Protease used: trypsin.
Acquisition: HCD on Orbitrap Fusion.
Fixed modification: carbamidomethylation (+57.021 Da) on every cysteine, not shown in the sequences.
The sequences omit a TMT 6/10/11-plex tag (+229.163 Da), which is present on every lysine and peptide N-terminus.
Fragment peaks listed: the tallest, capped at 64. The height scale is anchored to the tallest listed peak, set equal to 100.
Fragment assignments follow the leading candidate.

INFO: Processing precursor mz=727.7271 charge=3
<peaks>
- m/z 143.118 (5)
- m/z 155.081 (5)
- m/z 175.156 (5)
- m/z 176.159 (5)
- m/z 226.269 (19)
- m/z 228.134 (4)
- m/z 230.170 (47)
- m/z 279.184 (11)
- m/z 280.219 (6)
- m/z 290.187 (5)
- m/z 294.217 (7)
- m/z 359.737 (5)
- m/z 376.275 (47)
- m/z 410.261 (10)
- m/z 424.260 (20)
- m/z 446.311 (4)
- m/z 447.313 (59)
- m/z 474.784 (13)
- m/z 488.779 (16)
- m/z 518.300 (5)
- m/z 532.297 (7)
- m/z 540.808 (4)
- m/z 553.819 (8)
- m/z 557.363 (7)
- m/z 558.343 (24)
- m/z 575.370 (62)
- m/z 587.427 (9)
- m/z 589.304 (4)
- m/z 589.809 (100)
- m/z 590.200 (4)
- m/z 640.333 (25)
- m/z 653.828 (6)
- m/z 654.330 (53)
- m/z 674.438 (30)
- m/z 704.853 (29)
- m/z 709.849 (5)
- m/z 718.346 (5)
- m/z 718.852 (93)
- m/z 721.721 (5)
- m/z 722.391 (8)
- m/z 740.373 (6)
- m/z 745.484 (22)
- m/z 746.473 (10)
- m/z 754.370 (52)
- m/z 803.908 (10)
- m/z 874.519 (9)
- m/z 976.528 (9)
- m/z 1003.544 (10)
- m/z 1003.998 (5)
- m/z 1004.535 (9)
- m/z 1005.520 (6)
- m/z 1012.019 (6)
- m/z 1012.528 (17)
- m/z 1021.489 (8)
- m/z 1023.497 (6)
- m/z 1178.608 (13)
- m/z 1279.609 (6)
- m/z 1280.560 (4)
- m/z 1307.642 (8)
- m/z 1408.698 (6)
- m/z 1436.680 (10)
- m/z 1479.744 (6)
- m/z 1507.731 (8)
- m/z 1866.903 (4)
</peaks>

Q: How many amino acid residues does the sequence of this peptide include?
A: Its length is 13 residues.

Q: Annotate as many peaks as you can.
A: 376.275 is y1 | 447.313 is y2 | 575.370 is y3 | 674.438 is y4 | 874.519 is y6 | 587.427 is b1 | 294.217 is b1^2 | 359.737 is b2^2 | 424.260 is b3^2 | 488.779 is b4^2 | 532.297 is b5^2 | 1178.608 is b6 | 589.809 is b6^2 | 1307.642 is b7 | 654.330 is b7^2 | 718.852 is b8^2 | 1507.731 is b9 | 754.370 is b9^2 | 803.908 is b10^2 | 557.363 is y3-H2O | 558.343 is y3-NH3 | 709.849 is b8-H2O^2 | 1479.744 is a9 | 721.721 is precursor-H2O^3 | 228.134 is internal VQ | 230.170 is whole tag

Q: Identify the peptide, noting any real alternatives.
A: KMEESDEEAVQAK (0.99)

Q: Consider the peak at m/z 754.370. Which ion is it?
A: The signal at m/z 754.370 corresponds to b9^2, namely the first 9 residues (KMEESDEEA), charge 2+.